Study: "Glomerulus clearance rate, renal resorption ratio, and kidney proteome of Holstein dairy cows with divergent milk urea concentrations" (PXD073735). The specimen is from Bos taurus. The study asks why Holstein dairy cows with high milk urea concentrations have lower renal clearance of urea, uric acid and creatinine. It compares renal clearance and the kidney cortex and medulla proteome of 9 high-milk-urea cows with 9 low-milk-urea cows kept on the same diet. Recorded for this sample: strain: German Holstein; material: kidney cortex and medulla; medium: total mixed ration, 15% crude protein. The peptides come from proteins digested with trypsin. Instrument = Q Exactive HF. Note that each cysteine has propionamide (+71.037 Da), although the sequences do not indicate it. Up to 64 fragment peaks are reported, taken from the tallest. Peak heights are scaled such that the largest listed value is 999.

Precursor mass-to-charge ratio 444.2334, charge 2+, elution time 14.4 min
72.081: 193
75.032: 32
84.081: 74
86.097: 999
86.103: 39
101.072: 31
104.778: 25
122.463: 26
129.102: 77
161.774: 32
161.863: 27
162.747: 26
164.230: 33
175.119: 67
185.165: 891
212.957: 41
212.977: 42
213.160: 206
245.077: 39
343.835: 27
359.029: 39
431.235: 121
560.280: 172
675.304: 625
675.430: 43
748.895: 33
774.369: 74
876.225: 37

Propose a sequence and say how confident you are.
  IVDEANAR [99%]

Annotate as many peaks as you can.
[(175.119, "y1"), (431.235, "y4"), (560.280, "y5"), (675.304, "y6"), (774.369, "y7"), (213.160, "b2"), (185.165, "a2"), (245.077, "DE internal"), (72.081, "imm(V)"), (86.097, "imm(L/I)")]

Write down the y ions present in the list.
y1, y4, y5, y6 and y7.

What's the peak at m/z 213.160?
The signal at m/z 213.160 corresponds to b2, namely the first 2 residues (IV), charge 1+.

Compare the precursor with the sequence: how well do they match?
The calculated m/z equals 444.2327; accordingly, the error equals +1.6 ppm.